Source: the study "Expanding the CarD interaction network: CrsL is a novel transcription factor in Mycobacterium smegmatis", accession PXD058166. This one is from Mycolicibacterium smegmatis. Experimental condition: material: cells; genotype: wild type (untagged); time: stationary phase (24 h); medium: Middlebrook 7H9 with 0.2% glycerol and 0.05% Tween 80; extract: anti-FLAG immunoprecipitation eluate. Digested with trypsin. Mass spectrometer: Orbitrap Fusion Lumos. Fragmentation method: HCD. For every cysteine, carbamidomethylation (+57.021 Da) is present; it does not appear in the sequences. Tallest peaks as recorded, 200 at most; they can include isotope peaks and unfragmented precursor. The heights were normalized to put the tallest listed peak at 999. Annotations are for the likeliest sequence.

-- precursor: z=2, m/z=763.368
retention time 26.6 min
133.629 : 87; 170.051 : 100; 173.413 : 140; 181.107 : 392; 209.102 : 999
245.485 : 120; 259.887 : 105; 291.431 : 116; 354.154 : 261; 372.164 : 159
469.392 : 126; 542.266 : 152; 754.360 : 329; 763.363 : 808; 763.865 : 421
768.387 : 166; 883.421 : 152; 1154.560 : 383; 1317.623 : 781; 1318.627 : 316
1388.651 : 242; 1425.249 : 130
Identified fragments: y6 = 768.387, y7 +D = 883.421, y10 +GLT = 1154.560, y11 +Y = 1317.623, y12 +A = 1388.651, b2 +HA = 209.102, b3 +Y = 372.164, b5 +GL = 542.266, b3-H2O = 354.154, a2 = 181.107, precursor-H2O++ = 754.360, precursor++ = 763.363, precursor++ M+1 = 763.865, y11 M+1 = 1318.627
Call: HAYGLTDETVTYR - 99%
Modified residues: none
Molecular formula: C67H100N18O23
Share of listed intensity explained: 86%
Protein match: UPF0182 protein MSMEG_1959/MSMEI_1915 (MSMEG_1959, A0QTT7)
Organism: Mycolicibacterium smegmatis
Neutral mass: 1524.721 Da